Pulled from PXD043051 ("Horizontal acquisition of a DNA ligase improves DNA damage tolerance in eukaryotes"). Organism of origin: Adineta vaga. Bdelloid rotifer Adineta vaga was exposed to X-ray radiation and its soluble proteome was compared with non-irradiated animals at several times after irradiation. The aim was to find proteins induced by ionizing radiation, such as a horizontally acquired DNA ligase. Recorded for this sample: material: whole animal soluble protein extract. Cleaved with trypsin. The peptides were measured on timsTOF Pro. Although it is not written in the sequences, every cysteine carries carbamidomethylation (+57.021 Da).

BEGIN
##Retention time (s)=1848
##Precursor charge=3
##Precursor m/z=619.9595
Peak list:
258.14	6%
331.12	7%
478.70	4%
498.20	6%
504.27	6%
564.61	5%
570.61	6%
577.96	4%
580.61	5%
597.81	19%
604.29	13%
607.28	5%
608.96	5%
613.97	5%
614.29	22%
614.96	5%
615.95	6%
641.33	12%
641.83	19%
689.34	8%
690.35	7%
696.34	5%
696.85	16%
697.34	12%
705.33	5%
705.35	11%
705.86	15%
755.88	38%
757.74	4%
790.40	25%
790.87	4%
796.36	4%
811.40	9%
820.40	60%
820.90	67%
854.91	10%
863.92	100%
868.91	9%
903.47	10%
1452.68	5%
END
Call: MSESQTGPHITANDLEK
Confidence in the match: very high
Alternative assignments: none in contention
Modifications: none
Chemical formula: C76H124N22O30S
Mass error: -0.4 ppm
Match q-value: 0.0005
Precursor neutral mass: 1856.857 Da
Order not shown by the fragments: S4-T6, G7-H9, A12-N13, D14-K17
Annotation:
258.14 y(2)-H2O
504.27 y(4)
597.81 y(11)^2+
614.29 p-NH3^3+
689.34 y(6)
755.88 y(14)^2+
790.40 y(7)
811.40 y(15)-H2O^2+
820.40 y(15)^2+
820.90 y(15)^2+ isotope
854.91 y(16)-H2O^2+
863.92 y(16)^2+
903.47 y(8)